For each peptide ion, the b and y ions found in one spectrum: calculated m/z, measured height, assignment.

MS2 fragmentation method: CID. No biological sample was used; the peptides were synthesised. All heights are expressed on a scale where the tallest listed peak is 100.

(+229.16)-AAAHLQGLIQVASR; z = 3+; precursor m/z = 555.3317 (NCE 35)
175.119: 2 <y(1)>, 262.151: 7 <y(2)>,
290.674: 99 <b(4)(2+)>, 301.207: 3 <b(1)>,
333.188: 22 <y(3)>, 337.203: 1 <y(6)(2+)>,
347.216: 49 <b(5)(2+)>, 372.244: 11 <b(2)>,
411.245: 84 <b(6)(2+)>, 432.257: 23 <y(4)>,
439.756: 92 <b(7)(2+)>, 443.282: 70 <b(3)>,
486.285: 8 <y(9)(2+)>, 496.298: 76 <b(8)(2+)>,
542.827: 21 <y(10)(2+)>, 560.315: 25 <y(5)>,
580.340: 89 <b(4)>, 611.357: 3 <y(11)(2+)>,
616.869: 21 <b(10)(2+)>, 666.404: 11 <b(11)(2+)>,
673.399: 68 <y(6)>, 682.394: 1 <y(13)(2+)>,
693.424: 26 <b(5)>, 701.922: 14 <b(12)(2+)>,
745.438: 3 <b(13)(2+)>, 786.483: 18 <y(7)>,
821.483: 1 <b(6)>, 843.505: 100 <y(8)>,
971.563: 44 <y(9)>, 991.589: 2 <b(8)>,
1084.647: 7 <y(10)>

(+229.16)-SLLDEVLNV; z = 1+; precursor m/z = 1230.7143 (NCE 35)
430.286: 5 <b(2)>, 543.370: 9 <b(3)>,
658.397: 59 <b(4)>, 787.440: 59 <b(5)>,
886.508: 100 <b(6)>, 999.592: 91 <b(7)>,
1113.635: 67 <b(8)>

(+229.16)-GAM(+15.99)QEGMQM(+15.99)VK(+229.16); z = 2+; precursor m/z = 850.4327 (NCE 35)
376.276: 100 <y(1)>, 475.344: 33 <y(2)>,
762.365: 67 <b(5)>, 938.500: 67 <y(6)>,
1067.543: 17 <y(7)>, 1225.521: 17 <b(9)>,
1324.590: 67 <b(10)>

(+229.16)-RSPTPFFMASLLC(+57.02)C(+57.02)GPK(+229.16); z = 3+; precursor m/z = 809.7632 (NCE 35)
345.694: 3 <y(4)(2+)>, 376.276: 43 <y(1)>,
386.271: 2 <b(1)>, 425.709: 7 <y(5)(2+)>,
458.266: 6 <b(6)(2+)>, 473.328: 33 <y(2)>,
482.251: 4 <y(6)(2+)>, 530.350: 43 <y(3)>,
531.800: 21 <b(7)(2+)>, 538.793: 2 <y(7)(2+)>,
570.356: 2 <b(3)>, 582.309: 2 <y(8)(2+)>,
597.321: 17 <b(8)(2+)>, 617.828: 4 <y(9)(2+)>,
632.839: 19 <b(9)(2+)>, 671.404: 4 <b(4)>,
676.355: 66 <b(10)(2+)>, 683.348: 5 <y(10)(2+)>,
690.381: 38 <y(4)>, 732.897: 82 <b(11)(2+)>,
756.882: 12 <y(11)(2+)>, 768.457: 4 <b(5)>,
789.439: 100 <b(12)(2+)>, 830.417: 1 <y(12)(2+)>,
850.411: 71 <y(5)>, 869.455: 46 <b(13)(2+)>,
878.943: 4 <y(13)(2+)>, 915.525: 6 <b(6)>,
929.467: 1 <y(14)(2+)>, 949.470: 37 <b(14)(2+)>,
963.495: 50 <y(6)>, 977.993: 47 <y(15)(2+)>,
1021.509: 3 <y(16)(2+)>, 1026.507: 11 <b(16)(2+)>,
1062.593: 7 <b(7)>, 1076.579: 7 <y(7)>,
1163.611: 16 <y(8)>, 1193.634: 4 <b(8)>,
1234.649: 5 <y(9)>, 1264.671: 5 <b(9)>,
1351.703: 5 <b(10)>, 1365.689: 3 <y(10)>,
1464.787: 8 <b(11)>, 1512.757: 1 <y(11)>,
1577.871: 6 <b(12)>

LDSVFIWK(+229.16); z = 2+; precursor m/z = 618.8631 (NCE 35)
229.118: 2 <b(2)>, 316.150: 5 <b(3)>,
376.276: 35 <y(1)>, 411.757: 2 <y(4)(2+)>,
415.219: 4 <b(4)>, 461.292: 2 <y(5)(2+)>,
504.808: 4 <y(6)(2+)>, 562.355: 100 <y(2)>,
675.439: 56 <y(3)>, 822.508: 30 <y(4)>,
861.451: 10 <b(7)>, 921.576: 2 <y(5)>,
1008.608: 2 <y(6)>

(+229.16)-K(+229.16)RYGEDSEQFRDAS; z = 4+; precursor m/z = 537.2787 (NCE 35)
364.890: 7 <b(5)(3+)>, 403.233: 100 <b(6)(3+)>,
426.696: 2 <y(7)(2+)>, 432.243: 5 <b(7)(3+)>,
448.215: 3 <y(4)>, 475.258: 35 <b(8)(3+)>,
482.311: 1 <b(4)(2+)>, 517.944: 25 <b(9)(3+)>,
546.832: 2 <b(5)(2+)>, 566.967: 2 <b(10)(3+)>,
595.283: 19 <y(5)>, 604.345: 11 <b(6)(2+)>,
619.000: 4 <b(11)(3+)>, 647.861: 4 <b(7)(2+)>,
657.343: 14 <b(12)(3+)>, 681.022: 21 <b(13)(3+)>,
712.383: 10 <b(8)(2+)>, 723.342: 10 <y(6)>,
776.412: 5 <b(9)(2+)>, 852.385: 2 <y(7)>,
939.417: 11 <y(8)>